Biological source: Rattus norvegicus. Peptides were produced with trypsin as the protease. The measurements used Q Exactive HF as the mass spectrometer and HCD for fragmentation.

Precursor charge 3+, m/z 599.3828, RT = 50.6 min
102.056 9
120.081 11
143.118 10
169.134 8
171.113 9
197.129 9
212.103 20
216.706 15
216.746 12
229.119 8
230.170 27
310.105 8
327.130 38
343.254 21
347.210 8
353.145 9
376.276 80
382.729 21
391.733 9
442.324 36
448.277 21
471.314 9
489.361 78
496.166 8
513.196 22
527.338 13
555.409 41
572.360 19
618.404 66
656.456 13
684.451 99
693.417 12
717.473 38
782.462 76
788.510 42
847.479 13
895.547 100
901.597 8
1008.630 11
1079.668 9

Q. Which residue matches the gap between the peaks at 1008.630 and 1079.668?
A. A difference of 71.038 is observed; it matches alanine (A), residue mass 71.037.

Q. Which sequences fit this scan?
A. (tmt)-PLSPSALIAVEIK(tmt)
ID confidence: 0.99
Alternatives: none close

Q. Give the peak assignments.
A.
- 895.547: b7
- 376.276: y1
- 489.361: y2
- 782.462: b6
- 618.404: y3
- 788.510: y5
- 717.473: y4
- 230.170: tag ion
- 527.338: b3
- 693.417: b5-H2O
- 1008.630: b8
- 143.118: int(AV-CO)
- 102.056: imm. E
- 171.113: int(AV)
- 1079.668: b9
- 901.597: y6
- 229.119: int(VE)